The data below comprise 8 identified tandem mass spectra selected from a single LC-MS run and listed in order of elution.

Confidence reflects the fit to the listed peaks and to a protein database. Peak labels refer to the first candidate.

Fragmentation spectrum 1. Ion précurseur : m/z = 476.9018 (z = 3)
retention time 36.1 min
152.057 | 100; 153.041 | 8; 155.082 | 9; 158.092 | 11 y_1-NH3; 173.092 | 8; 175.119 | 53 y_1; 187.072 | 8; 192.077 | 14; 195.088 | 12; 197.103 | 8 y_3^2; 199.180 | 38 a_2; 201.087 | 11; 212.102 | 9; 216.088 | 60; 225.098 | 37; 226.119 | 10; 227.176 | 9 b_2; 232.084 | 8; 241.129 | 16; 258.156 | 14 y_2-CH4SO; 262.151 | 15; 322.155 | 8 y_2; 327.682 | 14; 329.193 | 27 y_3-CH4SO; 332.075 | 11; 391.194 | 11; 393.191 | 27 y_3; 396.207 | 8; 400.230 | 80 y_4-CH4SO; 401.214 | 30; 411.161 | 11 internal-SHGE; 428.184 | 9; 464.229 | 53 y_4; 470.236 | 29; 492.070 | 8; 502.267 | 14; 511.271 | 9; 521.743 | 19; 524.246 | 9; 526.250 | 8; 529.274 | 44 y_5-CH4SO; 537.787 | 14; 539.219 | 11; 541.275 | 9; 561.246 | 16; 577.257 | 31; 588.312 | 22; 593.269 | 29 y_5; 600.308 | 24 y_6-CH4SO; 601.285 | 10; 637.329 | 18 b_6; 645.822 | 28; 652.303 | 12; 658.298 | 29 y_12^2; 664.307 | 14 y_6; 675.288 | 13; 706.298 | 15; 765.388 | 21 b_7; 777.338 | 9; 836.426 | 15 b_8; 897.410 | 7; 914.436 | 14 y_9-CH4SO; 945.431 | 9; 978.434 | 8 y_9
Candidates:
* LLSHGEQAEAAM(ox)R, probability 99%
Taxon: Ruegeria pomeroyi
Likely interfering peptide: FNKPPAAEGEESR (3+, m/z 477.90): y_2 262.151, y_3 391.194, y_5 577.257, y_6 706.298, y_7 777.338, y_9 945.431

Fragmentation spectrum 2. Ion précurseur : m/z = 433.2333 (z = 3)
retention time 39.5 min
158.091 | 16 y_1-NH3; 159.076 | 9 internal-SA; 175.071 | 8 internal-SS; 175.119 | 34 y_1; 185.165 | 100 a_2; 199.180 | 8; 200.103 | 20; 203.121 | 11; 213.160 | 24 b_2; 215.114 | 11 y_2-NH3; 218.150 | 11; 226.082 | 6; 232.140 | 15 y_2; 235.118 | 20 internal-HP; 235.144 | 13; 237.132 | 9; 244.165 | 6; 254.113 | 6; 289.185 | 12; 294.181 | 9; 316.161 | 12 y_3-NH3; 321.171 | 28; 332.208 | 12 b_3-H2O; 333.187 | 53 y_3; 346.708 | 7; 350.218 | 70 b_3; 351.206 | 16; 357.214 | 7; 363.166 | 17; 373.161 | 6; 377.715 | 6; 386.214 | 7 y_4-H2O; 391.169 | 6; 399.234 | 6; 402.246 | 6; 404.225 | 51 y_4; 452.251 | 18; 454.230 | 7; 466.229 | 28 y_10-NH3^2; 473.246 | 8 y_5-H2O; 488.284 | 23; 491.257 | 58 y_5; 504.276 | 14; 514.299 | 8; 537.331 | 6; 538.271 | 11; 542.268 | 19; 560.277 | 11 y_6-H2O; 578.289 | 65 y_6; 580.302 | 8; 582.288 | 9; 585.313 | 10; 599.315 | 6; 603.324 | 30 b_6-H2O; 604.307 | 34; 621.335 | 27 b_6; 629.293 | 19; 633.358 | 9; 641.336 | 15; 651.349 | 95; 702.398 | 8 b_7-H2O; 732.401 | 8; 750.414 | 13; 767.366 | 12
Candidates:
* LVHPSSVSSATGR, probability 99%
Taxon: Ruegeria pomeroyi
Likely interfering peptide: LVAQYAAK (2+, m/z 432.25): y_2 218.150, y_3 289.185, y_4 452.251, y_6 651.349, y_7 750.414

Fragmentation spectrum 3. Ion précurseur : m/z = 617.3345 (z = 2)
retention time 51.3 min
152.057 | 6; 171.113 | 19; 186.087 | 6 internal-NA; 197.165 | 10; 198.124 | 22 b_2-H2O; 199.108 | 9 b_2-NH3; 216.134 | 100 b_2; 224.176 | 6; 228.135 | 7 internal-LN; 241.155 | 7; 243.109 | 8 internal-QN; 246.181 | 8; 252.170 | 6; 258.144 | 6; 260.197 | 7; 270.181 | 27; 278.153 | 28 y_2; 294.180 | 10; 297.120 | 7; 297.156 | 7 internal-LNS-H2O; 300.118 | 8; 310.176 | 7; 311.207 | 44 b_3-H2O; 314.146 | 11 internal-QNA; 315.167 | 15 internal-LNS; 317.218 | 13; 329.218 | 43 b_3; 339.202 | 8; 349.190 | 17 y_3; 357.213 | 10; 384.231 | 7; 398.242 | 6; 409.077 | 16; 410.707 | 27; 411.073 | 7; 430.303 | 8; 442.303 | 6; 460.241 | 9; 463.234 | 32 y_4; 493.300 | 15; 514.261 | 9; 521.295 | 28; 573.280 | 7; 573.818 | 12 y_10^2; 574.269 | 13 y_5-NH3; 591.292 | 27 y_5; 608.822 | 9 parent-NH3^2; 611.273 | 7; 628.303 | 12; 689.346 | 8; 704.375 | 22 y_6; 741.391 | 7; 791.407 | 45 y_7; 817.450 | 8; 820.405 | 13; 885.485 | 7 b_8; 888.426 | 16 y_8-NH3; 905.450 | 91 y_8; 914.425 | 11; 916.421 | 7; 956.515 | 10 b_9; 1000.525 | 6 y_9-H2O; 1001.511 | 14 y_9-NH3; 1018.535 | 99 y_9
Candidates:
* SKLNSLQNAMK, probability 99%
Taxon: Ruegeria pomeroyi

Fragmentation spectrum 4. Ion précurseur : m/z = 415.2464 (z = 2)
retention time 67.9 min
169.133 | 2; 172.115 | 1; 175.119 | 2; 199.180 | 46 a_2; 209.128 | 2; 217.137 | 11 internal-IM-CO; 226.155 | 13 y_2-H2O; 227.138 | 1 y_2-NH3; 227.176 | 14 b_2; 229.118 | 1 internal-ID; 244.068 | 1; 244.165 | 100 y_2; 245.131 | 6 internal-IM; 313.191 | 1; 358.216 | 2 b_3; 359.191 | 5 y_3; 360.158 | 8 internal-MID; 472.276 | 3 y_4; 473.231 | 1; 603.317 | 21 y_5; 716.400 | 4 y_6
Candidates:
* LIMIDPK, probability 98%
Taxon: Ruegeria pomeroyi

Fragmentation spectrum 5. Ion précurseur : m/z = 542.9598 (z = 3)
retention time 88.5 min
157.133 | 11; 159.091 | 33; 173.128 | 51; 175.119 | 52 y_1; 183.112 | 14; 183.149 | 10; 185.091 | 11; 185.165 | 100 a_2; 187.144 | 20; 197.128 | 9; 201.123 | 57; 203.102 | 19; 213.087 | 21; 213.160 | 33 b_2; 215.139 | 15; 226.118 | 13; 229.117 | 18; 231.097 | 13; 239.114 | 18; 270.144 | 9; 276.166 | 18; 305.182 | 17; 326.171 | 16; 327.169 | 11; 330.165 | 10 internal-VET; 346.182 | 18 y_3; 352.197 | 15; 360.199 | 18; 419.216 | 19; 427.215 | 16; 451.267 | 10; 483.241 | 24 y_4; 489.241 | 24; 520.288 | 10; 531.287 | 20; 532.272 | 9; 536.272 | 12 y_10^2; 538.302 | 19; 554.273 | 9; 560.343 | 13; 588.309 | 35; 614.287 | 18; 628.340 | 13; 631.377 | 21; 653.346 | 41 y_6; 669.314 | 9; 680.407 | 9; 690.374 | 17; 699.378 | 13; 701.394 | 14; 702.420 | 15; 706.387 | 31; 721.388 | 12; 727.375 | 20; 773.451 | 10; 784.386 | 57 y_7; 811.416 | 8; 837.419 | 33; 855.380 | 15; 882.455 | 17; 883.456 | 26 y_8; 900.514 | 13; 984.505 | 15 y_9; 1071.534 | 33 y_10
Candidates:
* LVETLSTVMGLHGNR, probability 99%
Taxon: Ruegeria pomeroyi

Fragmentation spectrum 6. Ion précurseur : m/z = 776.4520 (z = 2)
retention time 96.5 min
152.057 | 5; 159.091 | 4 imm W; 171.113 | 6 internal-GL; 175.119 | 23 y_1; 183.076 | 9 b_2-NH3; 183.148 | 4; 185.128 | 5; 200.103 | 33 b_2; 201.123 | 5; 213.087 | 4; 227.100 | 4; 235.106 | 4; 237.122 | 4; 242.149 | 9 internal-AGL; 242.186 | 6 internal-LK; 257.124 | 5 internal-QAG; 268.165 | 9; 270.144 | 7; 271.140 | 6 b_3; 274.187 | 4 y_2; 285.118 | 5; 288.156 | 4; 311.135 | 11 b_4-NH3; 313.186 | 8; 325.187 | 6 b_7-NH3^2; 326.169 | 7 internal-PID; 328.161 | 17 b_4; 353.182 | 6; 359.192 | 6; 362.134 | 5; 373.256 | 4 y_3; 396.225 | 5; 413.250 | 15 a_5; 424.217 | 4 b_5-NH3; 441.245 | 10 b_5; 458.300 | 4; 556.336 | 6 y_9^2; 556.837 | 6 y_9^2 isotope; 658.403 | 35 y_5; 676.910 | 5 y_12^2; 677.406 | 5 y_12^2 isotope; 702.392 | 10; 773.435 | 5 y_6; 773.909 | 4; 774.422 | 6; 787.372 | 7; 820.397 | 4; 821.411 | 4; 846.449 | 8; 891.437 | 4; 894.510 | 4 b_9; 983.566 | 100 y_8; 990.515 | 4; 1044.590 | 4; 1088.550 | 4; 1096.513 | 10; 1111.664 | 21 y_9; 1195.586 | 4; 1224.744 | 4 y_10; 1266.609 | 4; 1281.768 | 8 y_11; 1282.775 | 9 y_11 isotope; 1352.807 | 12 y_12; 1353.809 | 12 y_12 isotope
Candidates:
* AQAGLKPIDWVVVR, probability 99%
Taxon: Ruegeria pomeroyi

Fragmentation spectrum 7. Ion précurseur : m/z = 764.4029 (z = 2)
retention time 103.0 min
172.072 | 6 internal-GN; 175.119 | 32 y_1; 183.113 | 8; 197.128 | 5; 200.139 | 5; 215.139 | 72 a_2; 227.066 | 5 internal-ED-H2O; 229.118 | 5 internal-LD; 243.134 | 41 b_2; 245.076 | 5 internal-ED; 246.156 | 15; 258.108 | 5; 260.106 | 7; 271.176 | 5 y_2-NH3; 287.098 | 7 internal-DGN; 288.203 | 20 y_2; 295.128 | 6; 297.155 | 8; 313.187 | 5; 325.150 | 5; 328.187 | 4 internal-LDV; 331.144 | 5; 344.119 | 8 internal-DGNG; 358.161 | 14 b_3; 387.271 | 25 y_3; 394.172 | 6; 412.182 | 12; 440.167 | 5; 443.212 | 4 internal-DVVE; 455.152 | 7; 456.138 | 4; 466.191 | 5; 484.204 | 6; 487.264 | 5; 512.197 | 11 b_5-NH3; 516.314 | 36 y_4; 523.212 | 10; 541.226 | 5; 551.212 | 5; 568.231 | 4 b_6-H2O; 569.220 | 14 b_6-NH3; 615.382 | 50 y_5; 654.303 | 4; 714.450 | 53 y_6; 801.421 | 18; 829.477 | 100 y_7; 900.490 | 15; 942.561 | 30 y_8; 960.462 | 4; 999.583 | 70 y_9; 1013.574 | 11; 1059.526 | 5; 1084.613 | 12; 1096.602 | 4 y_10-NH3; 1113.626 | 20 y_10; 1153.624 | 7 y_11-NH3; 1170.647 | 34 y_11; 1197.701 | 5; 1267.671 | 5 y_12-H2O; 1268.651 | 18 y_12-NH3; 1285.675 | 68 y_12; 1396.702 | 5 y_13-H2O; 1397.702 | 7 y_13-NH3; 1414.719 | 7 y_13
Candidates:
* LEDGNGLDVVEVLR, probability 99%
Taxon: Ruegeria pomeroyi

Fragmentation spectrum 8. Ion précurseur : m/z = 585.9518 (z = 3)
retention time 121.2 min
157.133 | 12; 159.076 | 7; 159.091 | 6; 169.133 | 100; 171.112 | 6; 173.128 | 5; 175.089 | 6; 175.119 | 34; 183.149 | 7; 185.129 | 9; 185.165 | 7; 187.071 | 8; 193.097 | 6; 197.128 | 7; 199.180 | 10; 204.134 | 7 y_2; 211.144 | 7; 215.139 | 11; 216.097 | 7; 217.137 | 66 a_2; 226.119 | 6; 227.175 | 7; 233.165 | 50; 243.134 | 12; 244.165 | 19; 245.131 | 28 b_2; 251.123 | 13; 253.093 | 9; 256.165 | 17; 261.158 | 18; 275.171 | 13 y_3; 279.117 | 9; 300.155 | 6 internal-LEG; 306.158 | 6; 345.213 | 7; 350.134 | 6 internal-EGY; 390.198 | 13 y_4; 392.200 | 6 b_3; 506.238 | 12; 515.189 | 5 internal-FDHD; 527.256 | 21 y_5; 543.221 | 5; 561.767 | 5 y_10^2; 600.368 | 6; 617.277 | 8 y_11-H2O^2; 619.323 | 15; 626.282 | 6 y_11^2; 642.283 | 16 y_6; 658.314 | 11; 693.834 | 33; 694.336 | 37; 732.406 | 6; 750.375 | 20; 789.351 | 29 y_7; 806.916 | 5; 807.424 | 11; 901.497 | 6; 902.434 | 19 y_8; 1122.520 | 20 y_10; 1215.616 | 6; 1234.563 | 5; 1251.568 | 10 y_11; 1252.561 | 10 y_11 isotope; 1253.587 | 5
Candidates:
* LMFLEGYLFDHDAGK, probability 99%
Taxon: Ruegeria pomeroyi
Likely interfering peptide: SGAVNMVVVDSVAALTPK (3+, m/z 586.65): b_3 216.097, y_2 244.165, y_3 345.213, y_6 600.368, y_9 901.497

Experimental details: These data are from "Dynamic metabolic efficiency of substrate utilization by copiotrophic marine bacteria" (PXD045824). The study's record names Alteromonas macleodii and Ruegeria pomeroyi DSS-3. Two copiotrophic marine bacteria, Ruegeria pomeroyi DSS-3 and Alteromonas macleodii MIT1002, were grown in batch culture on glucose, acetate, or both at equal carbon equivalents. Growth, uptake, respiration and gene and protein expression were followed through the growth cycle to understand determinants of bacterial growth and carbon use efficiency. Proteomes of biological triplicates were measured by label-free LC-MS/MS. Sample details: strain: DSS-3; material: cells; medium: glucose + acetate. For digestion, trypsin was used. MS used: Orbitrap Fusion.